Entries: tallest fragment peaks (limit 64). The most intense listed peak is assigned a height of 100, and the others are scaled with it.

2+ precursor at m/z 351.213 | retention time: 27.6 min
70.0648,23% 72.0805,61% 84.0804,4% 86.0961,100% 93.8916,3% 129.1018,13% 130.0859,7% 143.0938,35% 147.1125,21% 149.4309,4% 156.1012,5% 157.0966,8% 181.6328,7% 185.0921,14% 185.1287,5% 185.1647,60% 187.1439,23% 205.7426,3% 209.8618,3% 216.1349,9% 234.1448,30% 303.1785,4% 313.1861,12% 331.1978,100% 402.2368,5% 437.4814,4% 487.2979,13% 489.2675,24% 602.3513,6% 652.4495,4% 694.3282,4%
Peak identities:
- imm P, 70.0648
- imm V, 72.0805
- imm K-17, 84.0804
- imm L/I, 86.0961
- y1-18, 129.1018
- y1-17, 130.0859
- y1, 147.1125
- int PS-28, 157.0966
- int PS, 185.0921
- a2, 185.1647
- y2-18, 216.1349
- y2, 234.1448
- y3-18, 313.1861
- y3, 331.1978
- y4, 402.2368
- y5, 489.2675
- y6, 602.3513
Rank 1: VISAPSK, 99%
Mods: none
Formula: C31H56N8O10
Monoisotopic mass: 700.4119 Da
Matched intensity: 81%
Peptide ends: one end was not made by the enzyme

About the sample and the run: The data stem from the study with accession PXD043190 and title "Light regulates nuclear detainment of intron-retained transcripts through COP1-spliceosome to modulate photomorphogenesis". Organism: Arabidopsis thaliana. Enzymatic digestion was performed using trypsin. Recorded with HCD fragmentation (instrument: Orbitrap Fusion).